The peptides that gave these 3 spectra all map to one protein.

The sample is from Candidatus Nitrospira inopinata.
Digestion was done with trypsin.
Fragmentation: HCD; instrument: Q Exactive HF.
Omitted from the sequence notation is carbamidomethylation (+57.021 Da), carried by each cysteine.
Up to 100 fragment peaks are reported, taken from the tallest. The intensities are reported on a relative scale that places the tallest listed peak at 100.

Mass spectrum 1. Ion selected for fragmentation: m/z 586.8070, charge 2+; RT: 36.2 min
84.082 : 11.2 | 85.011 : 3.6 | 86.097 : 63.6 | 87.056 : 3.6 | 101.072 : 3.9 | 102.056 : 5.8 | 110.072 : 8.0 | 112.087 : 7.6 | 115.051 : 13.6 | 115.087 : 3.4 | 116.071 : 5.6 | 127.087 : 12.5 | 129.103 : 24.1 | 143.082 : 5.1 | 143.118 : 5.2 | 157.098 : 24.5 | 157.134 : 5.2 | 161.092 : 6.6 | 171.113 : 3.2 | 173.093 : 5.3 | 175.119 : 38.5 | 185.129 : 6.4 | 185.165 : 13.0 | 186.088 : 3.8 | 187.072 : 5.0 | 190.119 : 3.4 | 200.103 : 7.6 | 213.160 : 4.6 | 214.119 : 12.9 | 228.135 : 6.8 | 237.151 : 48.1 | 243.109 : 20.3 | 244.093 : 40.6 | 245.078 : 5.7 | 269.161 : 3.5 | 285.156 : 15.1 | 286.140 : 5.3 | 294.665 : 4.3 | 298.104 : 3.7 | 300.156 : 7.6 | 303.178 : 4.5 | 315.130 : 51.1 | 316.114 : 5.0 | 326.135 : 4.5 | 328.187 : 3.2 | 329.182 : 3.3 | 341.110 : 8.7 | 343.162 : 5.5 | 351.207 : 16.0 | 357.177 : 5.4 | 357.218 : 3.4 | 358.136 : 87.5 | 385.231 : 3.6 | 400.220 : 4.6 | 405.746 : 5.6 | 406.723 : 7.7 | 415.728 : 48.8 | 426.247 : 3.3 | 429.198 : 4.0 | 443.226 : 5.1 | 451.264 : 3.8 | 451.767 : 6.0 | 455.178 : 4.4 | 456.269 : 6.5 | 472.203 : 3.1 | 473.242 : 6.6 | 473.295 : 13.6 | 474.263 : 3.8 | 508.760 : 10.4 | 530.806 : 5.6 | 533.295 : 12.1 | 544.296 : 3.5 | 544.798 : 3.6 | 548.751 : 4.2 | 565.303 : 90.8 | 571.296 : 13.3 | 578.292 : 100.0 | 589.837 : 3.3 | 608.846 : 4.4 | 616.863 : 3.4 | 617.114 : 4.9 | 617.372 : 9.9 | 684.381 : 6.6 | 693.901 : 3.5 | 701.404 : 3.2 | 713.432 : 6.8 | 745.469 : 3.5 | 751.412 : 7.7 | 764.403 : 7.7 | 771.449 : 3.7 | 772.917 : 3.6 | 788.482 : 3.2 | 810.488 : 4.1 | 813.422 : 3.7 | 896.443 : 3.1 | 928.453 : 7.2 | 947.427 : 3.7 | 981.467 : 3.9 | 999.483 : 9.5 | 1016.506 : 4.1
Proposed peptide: (carb)-LADELDAARR (highly likely)
Identified fragments: 578.292 (p-NH3^2+) | 86.097 (L/I immonium) | 415.728 (y7^2+) | 175.119 (y1) | 157.098 (b1) | 129.103 (a1) | 351.207 (y6^2+) | 473.295 (y4) | 571.296 (y5-NH3) | 508.760 (y9^2+) | 999.483 (y9-NH3) | 406.723 (y7-H2O^2+) | 300.156 (int LDA) | 112.087 (R-NH3 immonium) | 928.453 (y8-NH3) | 228.135 (b2) | 684.381 (y6-NH3) | 473.242 (y8^2+) | 456.269 (y4-NH3) | 102.056 (E immonium) | 343.162 (b3) | 316.114 (int ADE) | 294.665 (y5^2+) | 1016.506 (y9) | 429.198 (int ADEL) | 981.467 (b9-NH3) | 298.104 (int ADE-H2O) | 813.422 (y7-NH3) | 385.231 (y3-NH3) | 701.404 (y6) | 472.203 (b4)

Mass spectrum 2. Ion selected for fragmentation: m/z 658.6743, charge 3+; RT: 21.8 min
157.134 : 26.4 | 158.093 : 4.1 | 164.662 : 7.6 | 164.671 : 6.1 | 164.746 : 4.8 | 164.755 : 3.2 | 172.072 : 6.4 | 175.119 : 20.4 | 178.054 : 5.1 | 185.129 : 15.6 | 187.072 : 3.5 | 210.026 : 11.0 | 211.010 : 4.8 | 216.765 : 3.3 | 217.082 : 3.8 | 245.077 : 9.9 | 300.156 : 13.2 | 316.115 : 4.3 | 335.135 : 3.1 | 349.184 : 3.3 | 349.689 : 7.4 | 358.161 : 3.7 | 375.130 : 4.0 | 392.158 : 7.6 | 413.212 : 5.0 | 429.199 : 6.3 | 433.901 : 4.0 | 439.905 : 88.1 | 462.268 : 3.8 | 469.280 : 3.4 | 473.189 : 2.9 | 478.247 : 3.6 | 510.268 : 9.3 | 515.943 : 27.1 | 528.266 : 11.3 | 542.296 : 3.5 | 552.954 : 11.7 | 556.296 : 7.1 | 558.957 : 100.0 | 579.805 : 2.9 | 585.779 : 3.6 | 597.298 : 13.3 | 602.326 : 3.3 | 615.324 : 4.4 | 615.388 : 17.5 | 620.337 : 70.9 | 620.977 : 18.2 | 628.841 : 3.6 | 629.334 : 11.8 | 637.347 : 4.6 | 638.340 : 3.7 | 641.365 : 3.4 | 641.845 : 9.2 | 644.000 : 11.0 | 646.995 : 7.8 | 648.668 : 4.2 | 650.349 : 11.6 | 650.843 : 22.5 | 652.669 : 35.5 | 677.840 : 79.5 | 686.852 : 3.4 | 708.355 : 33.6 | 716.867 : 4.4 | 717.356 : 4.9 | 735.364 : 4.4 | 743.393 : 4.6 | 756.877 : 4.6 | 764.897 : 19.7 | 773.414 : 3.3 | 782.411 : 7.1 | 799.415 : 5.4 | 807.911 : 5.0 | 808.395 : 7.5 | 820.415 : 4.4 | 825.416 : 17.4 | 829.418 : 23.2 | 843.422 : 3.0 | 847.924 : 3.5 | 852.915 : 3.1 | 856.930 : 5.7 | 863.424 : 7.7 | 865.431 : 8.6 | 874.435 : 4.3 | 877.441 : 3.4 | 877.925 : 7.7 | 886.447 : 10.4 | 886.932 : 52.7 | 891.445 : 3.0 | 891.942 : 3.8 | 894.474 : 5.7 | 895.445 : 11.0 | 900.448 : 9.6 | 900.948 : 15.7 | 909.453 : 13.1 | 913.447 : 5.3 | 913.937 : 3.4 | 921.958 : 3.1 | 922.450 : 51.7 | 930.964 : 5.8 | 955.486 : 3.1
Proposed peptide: LADELDAARRQN(deam)GTLSSR (almost certain)
Identified fragments: 558.957 (y15^3+) | 677.840 (b12^2+) | 620.337 (y6) | 886.932 (y16-NH3^2+) | 922.450 (y17-NH3^2+) | 652.669 (p-H2O^3+) | 708.355 (y13-NH3^2+) | 157.134 (a2) | 829.418 (y15-NH3^2+) | 650.843 (y12-NH3^2+) | 175.119 (y1) | 764.897 (y14-NH3^2+) | 620.977 (y17^3+) | 900.948 (b17^2+ M+1) | 185.129 (b2) | 597.298 (y16^3+) | 300.156 (b3) | 650.349 (y12-H2O^2+) | 895.445 (y16^2+) | 886.447 (y16-H2O^2+) | 245.077 (int DE) | 900.448 (b17^2+) | 510.268 (y9^2+) | 863.424 (y8) | 556.296 (b10^2+) | 429.199 (b4) | 930.964 (y17^2+) | 856.930 (b16^2+) | 717.356 (y7-H2O) | 756.877 (b14^2+) | 735.364 (y7) | 716.867 (y13^2+) | 615.324 (y11-NH3^2+) | 316.115 (int ADE) | 158.093 (y1-NH3) | 217.082 (int DE-CO) | 462.268 (y4) | 891.942 (b17-NH3^2+) | 358.161 (int DEL) | 478.247 (b9^2+) | 187.072 (int AD) | 847.924 (b16-H2O^2+) | 773.414 (y14^2+) | 602.326 (y6-H2O) | 349.184 (y3) | 921.958 (y17-H2O^2+) | 955.486 (b9) | 891.445 (b17-H2O^2+) | 473.189 (int DELD) | 579.805 (y10-NH3^2+)

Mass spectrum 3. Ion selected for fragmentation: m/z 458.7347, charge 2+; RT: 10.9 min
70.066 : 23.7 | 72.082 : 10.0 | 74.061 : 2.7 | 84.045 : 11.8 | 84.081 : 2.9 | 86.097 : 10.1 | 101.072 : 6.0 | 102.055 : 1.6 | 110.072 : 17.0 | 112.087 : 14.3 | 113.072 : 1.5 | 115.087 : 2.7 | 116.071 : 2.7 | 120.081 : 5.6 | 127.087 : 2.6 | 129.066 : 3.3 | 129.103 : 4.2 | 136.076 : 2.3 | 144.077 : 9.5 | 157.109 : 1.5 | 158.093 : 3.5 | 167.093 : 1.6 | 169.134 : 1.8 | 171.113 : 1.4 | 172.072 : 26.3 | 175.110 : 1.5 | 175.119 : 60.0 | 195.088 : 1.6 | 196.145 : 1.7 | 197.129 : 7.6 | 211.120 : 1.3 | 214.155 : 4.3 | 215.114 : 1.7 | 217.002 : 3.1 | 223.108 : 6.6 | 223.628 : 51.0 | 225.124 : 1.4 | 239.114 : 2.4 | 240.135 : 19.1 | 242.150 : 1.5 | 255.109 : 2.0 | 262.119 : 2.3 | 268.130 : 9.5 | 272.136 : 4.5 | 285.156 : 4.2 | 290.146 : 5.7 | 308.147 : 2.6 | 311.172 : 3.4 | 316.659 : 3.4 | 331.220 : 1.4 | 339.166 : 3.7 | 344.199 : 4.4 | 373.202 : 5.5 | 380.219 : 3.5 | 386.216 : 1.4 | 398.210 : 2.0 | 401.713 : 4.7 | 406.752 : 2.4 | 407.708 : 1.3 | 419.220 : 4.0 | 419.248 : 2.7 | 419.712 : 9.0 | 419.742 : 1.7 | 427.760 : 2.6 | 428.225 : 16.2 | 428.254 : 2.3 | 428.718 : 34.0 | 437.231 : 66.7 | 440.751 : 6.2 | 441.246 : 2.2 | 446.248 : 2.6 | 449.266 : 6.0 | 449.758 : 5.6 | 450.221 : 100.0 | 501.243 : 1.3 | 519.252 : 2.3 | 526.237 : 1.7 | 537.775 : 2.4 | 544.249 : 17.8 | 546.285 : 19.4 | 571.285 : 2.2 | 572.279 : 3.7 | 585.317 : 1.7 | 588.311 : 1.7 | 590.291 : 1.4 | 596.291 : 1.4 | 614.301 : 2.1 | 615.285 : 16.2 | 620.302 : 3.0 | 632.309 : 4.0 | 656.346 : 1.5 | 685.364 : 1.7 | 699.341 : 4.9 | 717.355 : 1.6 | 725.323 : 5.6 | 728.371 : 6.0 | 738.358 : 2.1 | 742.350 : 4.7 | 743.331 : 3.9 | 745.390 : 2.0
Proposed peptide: (carb)-QLADRDR (highly likely)
Identified fragments: 450.221 (p-NH3^2+) | 175.119 (y1) | 172.072 (b1) | 544.249 (y4-NH3) | 615.285 (y5-NH3) | 112.087 (R-NH3 immonium) | 84.045 (Q-NH3 immonium) | 86.097 (L/I immonium) | 144.077 (a1) | 268.130 (b2-NH3) | 101.072 (Q immonium) | 728.371 (y6-NH3) | 290.146 (y2) | 725.323 (b6-NH3) | 373.202 (y6^2+) | 742.350 (b6) | 272.136 (y2-H2O) | 285.156 (b2) | 632.309 (y5) | 339.166 (b3-NH3) | 158.093 (y1-NH3) | 316.659 (y5^2+) | 446.248 (y3) | 308.147 (y5-NH3^2+) | 614.301 (y5-H2O) | 745.390 (y6) | 157.109 (y1-H2O)

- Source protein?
  Putative Outer membrane protein, OmpA/MotB family (NITINOP_3176, A0A0S4L0I5).

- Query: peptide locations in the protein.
  LADELDAARR (68-77), LADELDAARRQNGTLSSR (68-85), QLADRDR (92-98).

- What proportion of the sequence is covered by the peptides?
  They cover 8% of the protein, 25 of its 304 residues.